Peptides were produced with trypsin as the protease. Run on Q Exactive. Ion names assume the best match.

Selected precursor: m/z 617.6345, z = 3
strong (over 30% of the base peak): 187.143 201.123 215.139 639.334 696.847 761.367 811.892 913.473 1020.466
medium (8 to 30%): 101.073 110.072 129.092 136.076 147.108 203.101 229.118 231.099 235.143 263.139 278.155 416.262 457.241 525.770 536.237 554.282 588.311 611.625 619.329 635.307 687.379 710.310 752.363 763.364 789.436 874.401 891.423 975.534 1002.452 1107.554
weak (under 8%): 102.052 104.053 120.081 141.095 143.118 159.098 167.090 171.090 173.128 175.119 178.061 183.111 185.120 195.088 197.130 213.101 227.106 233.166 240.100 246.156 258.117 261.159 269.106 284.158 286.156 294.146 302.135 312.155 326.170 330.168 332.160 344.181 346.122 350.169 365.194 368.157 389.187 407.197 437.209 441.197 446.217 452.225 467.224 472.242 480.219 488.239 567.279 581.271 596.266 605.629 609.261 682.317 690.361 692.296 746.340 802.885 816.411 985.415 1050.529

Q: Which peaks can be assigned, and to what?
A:
mz,ion
110.07,immonium H
175.12,y1
195.09,int(GH)
201.12,a2
203.10,int(TE-CO)
229.12,b2
231.10,int(TE)
246.16,y2
312.16,b3-H2O
326.17,int(PEV)
330.17,b3
346.12,int(TED)
365.19,int(GIGH)
416.26,y4
441.20,b4-H2O
457.24,y9++
525.77,y10++
554.28,y11++
588.31,y6
611.63,parent-H2O+++
639.33,y13++
687.38,y7
696.85,y14++
752.36,y15-H2O++
761.37,y15++
802.89,y16-H2O++
811.89,y16++
913.47,y9
1050.53,y10
1107.55,y11

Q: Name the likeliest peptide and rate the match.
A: DLTEDGIGHPEVGDAVAR (prob. 99%)
Likely interfering peptide: TLEQQVEEMK (2+), giving b2 215.14, y2 278.16, b3 344.18, y3 407.20, b4 472.24, y4 536.24, y5 635.31, y6 763.36, y7 891.42, y8 1020.47